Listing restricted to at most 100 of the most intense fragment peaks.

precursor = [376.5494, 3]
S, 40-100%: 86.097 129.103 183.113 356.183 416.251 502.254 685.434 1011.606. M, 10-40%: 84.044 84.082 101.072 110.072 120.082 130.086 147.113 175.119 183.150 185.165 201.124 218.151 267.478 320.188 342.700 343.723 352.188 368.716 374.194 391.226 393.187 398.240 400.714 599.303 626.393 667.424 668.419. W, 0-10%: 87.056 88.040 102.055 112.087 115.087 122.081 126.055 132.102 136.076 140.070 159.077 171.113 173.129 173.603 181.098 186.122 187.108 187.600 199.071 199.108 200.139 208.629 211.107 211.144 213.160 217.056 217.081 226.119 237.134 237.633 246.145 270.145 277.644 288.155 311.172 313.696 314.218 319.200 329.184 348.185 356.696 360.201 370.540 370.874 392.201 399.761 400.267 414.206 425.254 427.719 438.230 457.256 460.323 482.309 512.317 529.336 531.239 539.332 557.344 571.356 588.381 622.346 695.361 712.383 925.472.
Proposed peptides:
1. HVHQPLPTAK: 99%
Modified residues: none
Share of listed intensity explained: 49%
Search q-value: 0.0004
Species: Homo sapiens
Matched peaks: 84.044 -> immonium Q-NH3, 84.082 -> immonium K-NH3, 86.097 -> immonium L/I, 101.072 -> immonium Q, 110.072 -> immonium H, 129.103 -> y1-H2O, 130.086 -> y1-NH3, 147.113 -> y1, 187.600 -> b3^2, 200.139 -> y2-H2O, 201.124 -> y2-NH3, 208.629 -> y4^2, 218.151 -> y2, 237.134 -> b2, 270.145 -> internal PTA, 313.696 -> y6^2, 319.200 -> y3, 348.185 -> b6-NH3^2, 356.183 -> b3-H2O, 356.696 -> b6^2, 368.716 -> y7-H2O^2, 370.540 -> precursor-H2O^3, 370.874 -> precursor-NH3^3, 374.194 -> b3, 398.240 -> y4-H2O, 416.251 -> y4, 502.254 -> b4, 529.336 -> y5, 599.303 -> b5, 626.393 -> y6, 695.361 -> b6-NH3, 712.383 -> b6

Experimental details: Taxon: Homo sapiens. Was there a digestion step? No, the peptides were measured without protease treatment. MS/MS acquired on orbitrap.